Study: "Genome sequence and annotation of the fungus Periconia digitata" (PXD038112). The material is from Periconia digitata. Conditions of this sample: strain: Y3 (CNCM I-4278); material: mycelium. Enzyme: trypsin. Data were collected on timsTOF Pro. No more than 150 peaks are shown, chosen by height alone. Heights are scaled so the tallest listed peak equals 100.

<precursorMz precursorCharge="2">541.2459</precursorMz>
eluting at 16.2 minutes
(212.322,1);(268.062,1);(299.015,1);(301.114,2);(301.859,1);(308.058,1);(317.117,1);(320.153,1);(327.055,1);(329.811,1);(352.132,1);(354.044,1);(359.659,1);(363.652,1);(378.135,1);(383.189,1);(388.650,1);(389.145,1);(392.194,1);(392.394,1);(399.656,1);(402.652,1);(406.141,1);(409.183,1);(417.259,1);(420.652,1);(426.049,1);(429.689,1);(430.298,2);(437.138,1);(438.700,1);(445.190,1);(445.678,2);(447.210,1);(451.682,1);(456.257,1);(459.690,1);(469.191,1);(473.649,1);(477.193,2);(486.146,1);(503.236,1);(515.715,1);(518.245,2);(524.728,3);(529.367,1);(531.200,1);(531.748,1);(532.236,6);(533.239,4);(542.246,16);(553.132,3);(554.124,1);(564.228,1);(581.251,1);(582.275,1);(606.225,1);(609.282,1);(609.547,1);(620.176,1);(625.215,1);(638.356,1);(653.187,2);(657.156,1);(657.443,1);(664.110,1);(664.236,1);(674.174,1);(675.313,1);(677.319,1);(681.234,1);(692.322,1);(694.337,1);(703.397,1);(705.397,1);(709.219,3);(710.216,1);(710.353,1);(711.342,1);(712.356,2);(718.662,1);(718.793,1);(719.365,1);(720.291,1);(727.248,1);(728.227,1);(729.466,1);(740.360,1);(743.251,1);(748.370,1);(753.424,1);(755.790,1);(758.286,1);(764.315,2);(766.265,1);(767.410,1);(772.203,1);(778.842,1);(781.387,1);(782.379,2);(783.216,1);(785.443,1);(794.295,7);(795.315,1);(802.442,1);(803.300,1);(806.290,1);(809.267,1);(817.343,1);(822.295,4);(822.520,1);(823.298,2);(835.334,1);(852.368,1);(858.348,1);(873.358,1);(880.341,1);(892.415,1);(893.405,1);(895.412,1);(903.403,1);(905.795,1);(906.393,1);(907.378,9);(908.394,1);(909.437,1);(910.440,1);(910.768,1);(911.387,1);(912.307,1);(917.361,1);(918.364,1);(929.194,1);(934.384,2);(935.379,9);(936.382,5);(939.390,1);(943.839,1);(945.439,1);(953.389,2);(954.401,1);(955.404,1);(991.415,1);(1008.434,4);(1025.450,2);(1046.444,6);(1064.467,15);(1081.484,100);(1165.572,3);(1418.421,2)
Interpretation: unidentified
Precursor neutral mass: 1080.477 Da